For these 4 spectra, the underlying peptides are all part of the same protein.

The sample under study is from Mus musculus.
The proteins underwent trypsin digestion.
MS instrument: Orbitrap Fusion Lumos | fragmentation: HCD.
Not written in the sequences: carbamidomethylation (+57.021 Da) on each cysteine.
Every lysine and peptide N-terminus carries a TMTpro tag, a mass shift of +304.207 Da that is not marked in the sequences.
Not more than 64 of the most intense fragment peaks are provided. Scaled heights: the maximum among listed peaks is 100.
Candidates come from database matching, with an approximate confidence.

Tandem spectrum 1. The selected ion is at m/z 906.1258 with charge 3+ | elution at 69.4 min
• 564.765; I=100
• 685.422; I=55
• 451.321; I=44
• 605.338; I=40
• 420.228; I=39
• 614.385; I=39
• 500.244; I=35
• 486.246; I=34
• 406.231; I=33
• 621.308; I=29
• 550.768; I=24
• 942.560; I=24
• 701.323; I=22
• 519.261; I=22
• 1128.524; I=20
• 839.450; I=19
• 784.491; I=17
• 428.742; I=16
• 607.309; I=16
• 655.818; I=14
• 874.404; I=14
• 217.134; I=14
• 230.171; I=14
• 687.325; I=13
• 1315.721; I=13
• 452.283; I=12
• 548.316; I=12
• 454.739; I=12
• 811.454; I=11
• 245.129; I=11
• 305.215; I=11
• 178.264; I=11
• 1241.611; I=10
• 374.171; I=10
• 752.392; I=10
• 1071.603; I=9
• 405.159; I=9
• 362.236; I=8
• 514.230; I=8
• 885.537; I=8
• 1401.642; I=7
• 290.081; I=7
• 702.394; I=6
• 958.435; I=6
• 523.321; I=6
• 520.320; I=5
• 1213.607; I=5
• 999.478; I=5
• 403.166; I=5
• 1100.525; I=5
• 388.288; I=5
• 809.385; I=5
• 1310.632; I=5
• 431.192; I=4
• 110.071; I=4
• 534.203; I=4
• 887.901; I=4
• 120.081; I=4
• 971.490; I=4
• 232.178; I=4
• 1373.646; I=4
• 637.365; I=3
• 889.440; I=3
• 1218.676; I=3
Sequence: GWGPHCEICPFEGTVAYK [0.99]
Identified fragments: y1 451.321 | y2 614.385 | y3 685.422 | y4 784.491 | y5 885.537 | y6 942.560 | y7 1071.603 | y8 1218.676 | y9 1315.721 | b1 362.236 | b2 548.316 | b3 605.338 | b4 702.394 | b5 839.450 | b5++ 420.228 | b6 999.478 | b6++ 500.244 | b7 1128.524 | b7++ 564.765 | b8 1241.611 | b8++ 621.308 | b9 1401.642 | b9++ 701.323 | b12++ 887.901 | a2 520.320 | a5 811.454 | a6 971.490 | a7 1100.525 | a8 1213.607 | a9 1373.646 | internal-PF-CO 217.134 | internal-PF 245.129 | internal-CE 290.081 | internal-PFE 374.171 | internal-CEI 403.166 | internal-CPF 405.159 | internal-PFEG 431.192 | internal-CPFE 534.203 | imm. H 110.071 | imm. F 120.081 | cleaved tag 305.215

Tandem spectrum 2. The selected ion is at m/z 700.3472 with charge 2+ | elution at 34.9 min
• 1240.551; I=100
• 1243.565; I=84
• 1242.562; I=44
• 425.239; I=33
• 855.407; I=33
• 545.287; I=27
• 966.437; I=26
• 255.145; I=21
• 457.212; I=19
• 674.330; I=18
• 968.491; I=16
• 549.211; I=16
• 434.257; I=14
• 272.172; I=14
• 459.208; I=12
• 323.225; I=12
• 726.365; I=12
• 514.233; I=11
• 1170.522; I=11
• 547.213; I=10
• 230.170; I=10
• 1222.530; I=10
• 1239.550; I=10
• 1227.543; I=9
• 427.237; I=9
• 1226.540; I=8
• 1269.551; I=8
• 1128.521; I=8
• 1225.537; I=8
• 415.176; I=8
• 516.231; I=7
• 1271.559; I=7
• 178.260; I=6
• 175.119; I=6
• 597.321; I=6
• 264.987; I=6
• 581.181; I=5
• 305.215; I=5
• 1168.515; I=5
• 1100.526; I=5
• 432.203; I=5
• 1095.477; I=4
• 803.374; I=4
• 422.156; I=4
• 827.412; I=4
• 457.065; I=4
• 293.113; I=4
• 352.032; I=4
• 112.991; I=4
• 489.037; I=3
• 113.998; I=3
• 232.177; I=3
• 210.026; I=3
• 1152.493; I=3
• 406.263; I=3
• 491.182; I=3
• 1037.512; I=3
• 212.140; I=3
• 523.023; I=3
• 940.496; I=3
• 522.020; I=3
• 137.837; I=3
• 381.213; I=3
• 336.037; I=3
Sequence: EYEELCPR [0.99]
Identified fragments: y1 175.119 | y2 272.172 | y3 432.203 | y4 545.287 | y5 674.330 | y6 803.374 | y7 966.437 | b1 434.257 | b2 597.321 | b3 726.365 | b4 855.407 | b5 968.491 | b6 1128.521 | y2-NH3 255.145 | y3-NH3 415.176 | a1 406.263 | a4 827.412 | a5 940.496 | a6 1100.526 | internal-YEE 422.156 | cleaved tag 305.215

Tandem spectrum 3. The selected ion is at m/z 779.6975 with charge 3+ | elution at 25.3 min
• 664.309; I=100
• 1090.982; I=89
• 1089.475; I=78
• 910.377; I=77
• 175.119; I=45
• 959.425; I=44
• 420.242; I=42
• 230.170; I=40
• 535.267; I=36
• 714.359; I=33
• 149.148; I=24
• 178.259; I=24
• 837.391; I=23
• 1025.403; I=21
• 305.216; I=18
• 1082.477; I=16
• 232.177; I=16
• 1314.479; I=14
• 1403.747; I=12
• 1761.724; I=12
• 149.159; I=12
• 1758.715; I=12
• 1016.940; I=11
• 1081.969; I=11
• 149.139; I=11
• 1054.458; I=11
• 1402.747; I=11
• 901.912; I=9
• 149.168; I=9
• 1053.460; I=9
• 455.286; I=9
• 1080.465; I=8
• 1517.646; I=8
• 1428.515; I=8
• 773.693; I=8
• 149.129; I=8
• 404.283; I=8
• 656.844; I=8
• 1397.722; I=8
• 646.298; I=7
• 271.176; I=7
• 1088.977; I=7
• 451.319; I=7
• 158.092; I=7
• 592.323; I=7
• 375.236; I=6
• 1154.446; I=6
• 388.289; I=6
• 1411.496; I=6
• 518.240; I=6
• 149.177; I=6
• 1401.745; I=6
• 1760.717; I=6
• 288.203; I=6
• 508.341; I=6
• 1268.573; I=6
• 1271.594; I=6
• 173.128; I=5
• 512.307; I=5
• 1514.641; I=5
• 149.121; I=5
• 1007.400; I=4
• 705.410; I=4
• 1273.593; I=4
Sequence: DGKNCEDMDECSIR [0.99]
Identified fragments: y1 175.119 | y2 288.203 | y3 375.236 | y4 535.267 | y5 664.309 | y7 910.377 | y8 1025.403 | y9 1154.446 | y10 1314.479 | y11 1428.515 | y13++ 959.425 | b1 420.242 | b3++ 455.286 | b4++ 512.307 | b5++ 592.323 | b6++ 656.844 | b7++ 714.359 | b9++ 837.391 | b10++ 901.912 | y1-NH3 158.092 | y2-NH3 271.176 | y4-NH3 518.240 | y5-H2O 646.298 | y8-H2O 1007.400 | y11-NH3 1411.496 | b12-NH3++ 1016.940 | prec-H2O+++ 773.693 | cleaved tag 305.216

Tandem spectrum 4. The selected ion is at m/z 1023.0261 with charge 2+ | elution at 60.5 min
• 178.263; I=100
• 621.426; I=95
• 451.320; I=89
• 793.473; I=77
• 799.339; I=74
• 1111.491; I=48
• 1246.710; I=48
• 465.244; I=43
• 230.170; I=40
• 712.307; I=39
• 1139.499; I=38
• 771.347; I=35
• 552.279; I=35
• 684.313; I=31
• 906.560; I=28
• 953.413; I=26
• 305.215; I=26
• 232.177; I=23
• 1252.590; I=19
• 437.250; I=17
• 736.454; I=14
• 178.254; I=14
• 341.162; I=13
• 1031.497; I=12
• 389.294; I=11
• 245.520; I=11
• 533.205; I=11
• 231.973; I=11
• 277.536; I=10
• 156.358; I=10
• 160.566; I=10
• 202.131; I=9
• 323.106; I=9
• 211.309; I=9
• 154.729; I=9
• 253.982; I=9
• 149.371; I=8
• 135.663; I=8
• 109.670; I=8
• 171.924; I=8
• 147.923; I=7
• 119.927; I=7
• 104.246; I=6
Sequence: CSCSPGWIGDGIK [0.99]
Identified fragments: y1 451.320 | y3 621.426 | y4 736.454 | y5 793.473 | y6 906.560 | y9 1246.710 | b1 465.244 | b2 552.279 | b3 712.307 | b4 799.339 | b6 953.413 | b7 1139.499 | b8 1252.590 | a1 437.250 | a3 684.313 | a4 771.347 | internal-PGW 341.162 | cleaved tag 305.215

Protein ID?
Fibrillin-1 (Fbn1, Q61554).